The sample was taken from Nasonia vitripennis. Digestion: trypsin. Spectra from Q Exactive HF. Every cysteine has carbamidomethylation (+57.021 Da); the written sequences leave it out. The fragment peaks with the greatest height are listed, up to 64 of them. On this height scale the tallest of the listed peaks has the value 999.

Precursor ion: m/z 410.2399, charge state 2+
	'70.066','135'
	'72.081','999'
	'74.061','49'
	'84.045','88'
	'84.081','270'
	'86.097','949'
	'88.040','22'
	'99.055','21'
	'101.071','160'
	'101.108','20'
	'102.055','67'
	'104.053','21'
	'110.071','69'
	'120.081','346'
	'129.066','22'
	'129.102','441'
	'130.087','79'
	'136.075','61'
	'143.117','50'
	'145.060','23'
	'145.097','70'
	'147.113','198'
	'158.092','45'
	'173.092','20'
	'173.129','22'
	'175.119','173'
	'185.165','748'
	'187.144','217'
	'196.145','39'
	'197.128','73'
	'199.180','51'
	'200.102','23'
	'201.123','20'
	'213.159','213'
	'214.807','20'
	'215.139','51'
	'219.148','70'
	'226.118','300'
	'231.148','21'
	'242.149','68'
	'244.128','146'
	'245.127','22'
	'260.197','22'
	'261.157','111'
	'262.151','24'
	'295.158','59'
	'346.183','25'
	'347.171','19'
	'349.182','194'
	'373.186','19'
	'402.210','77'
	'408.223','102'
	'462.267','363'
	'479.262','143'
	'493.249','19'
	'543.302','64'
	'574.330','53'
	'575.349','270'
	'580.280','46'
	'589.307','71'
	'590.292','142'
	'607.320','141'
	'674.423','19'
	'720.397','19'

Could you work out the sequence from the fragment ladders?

Precursor neutral mass is 818.465 Da (m/z 410.2399, charge state 2+).

y series (read from the C-terminus; start 19.018, water plus a proton):
y1 147.113: +128.095 = K
y2 261.157: +114.044 = N
y3 408.223: +147.066 = F
y4 479.262: +71.039 = A
y5 607.320: +128.058 = Q
y6 720.397: +113.077 = L/I
Remainder from the last y ion to MH+: 99.08 = V

Match = VLQAFNK, mass (calc.) = 818.465 Da. The ladders do not distinguish L from I.

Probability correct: 0.99
Peak annotations: 72.081 is immonium V, 84.045 is immonium Q-NH3, 84.081 is immonium K-NH3, 86.097 is immonium L/I, 101.071 is immonium Q, 101.108 is immonium K, 120.081 is immonium F, 129.102 is y_1-H2O+, 130.087 is y_1-NH3+, 147.113 is y_1+, 185.165 is a_2+, 200.102 is int. QA, 213.159 is b_2+, 242.149 is int. LQ, 244.128 is y_2-NH3+, 261.157 is y_2+, 347.171 is int. QAF, 408.223 is y_3+, 479.262 is y_4+, 590.292 is y_5-NH3+, 607.320 is y_5+, 720.397 is y_6+